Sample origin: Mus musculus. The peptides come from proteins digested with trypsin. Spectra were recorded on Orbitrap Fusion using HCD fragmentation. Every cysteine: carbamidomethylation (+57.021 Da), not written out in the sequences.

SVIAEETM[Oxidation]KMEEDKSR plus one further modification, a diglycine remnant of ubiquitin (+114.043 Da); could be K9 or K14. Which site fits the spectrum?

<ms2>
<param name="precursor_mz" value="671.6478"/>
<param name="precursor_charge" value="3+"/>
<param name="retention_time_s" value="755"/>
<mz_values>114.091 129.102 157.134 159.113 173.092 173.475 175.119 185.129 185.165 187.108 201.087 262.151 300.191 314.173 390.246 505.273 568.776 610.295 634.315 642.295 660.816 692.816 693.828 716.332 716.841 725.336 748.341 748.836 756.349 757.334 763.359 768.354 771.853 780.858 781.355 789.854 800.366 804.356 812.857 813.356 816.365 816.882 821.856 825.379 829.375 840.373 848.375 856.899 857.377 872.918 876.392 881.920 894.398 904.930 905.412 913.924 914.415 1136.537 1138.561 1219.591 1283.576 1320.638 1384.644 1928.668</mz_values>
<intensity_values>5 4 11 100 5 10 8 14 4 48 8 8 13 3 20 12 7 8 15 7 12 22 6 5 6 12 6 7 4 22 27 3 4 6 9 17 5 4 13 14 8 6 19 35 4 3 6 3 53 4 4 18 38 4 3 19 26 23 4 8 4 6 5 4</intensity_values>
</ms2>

The site is K9, and the peptide is written SVIAEETM[Oxidation]K[GG]MEEDKSR. Ion evidence (y3 at 390.246, y6 at 763.359 and y7 at 894.398) fits K9, not K14.

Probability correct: 0.99
Fragment ions: a2 = 159.11, y13(2+) = 857.38, b2 = 187.11, y7 = 894.40, y13-CH4SO(2+) = 825.38, y6 = 763.36, y8 = 1136.54, y10(2+) = 692.82, y11(2+) = 757.33, y3 = 390.25, y14(2+) = 913.92, y12(2+) = 821.86, y14-CH4SO(2+) = 881.92, y12-CH4SO(2+) = 789.85, y5 = 634.32, int IA = 185.13, y12-H2O(2+) M+1 = 813.36, y12-H2O(2+) = 812.86, b3 = 300.19, y10-CH4SO(2+) = 660.82, y11-CH4SO(2+) = 725.34, y4 = 505.27, int IA-CO = 157.13, y2 = 262.15, y1 = 175.12, y9-CH4SO(2+) = 610.30, int AE = 201.09, y8(2+) = 568.78, y9(2+) = 642.30, y13-H2O(2+) = 848.38, int AE-CO = 173.09, y9 = 1283.58, b14(2+) = 876.39, int IAE = 314.17, y14-NH3(2+) = 905.41